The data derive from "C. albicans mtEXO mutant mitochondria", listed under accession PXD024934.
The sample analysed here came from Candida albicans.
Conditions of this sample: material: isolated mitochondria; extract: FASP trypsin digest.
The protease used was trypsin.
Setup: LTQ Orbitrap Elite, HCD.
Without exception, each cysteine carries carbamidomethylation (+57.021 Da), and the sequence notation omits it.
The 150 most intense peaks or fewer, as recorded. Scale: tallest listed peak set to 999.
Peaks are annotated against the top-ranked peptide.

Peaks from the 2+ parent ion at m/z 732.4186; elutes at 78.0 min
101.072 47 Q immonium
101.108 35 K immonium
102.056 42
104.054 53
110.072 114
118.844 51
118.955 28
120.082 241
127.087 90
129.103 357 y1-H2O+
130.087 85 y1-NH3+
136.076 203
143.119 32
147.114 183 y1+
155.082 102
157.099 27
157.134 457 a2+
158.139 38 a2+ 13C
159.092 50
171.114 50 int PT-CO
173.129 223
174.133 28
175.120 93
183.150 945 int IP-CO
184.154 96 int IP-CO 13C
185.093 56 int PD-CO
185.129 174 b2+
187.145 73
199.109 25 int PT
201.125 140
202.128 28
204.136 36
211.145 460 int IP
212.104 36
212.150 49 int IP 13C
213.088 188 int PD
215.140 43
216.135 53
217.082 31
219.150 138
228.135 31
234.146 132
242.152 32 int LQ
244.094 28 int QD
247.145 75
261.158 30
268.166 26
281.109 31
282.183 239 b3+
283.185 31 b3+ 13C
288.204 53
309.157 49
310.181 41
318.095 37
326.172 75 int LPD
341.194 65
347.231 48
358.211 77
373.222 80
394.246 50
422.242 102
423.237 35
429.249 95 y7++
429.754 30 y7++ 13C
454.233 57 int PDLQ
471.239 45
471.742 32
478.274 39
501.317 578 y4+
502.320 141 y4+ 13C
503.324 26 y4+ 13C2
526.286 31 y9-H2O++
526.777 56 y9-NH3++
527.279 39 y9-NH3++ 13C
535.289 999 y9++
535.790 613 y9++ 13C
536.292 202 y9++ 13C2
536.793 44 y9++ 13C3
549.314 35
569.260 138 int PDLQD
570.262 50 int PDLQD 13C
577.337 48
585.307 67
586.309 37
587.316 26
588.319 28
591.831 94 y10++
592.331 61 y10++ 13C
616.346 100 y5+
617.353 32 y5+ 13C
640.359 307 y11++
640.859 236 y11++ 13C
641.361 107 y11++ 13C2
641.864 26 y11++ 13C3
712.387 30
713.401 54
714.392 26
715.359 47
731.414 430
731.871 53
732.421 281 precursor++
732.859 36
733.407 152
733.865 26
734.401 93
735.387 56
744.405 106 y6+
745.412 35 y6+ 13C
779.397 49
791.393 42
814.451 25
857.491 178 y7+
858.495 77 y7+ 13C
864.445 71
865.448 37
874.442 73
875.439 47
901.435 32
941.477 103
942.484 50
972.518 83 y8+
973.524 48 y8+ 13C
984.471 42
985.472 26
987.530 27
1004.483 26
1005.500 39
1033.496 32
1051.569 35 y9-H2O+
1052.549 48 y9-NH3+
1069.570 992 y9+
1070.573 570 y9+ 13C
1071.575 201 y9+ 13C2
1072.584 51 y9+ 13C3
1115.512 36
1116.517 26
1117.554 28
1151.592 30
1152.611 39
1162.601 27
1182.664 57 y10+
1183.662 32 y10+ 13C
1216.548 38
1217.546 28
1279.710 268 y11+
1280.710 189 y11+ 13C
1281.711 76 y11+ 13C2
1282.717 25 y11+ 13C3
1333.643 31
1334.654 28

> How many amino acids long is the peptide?
It has 13 residues.

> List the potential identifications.
1. AIPLPDLQDPTRK: very strong

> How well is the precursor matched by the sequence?
Computed m/z 732.4145, giving +5.6 ppm error.

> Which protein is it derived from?
Ammonium permease (FRP3, A0A1D8PHP8), residues 271 to 283.